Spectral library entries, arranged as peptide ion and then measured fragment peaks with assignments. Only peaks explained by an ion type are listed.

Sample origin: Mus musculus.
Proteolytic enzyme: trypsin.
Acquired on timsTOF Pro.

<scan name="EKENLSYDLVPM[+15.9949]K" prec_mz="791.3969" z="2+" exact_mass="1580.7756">
<mz_array>327.202 387.188 391.201 490.270 596.303 603.353 614.315 701.352 718.374 782.882 881.444 968.479 1191.594 1581.776</mz_array>
<intensity_array>0.02 0.01 0.12 0.02 0.01 0.01 0.02 0.01 0.02 0.03 0.02 0.04 0.04 1.00</intensity_array>
<ann>"y3-CH4SO+" "b3+" "y3+" "y4+" "b10++" "y5+" "b5+" "b6+" "y6+" "precursor-NH3++" "y7+" "y8+" "b10+" "precursor+"</ann>
</scan>
Probability: 99%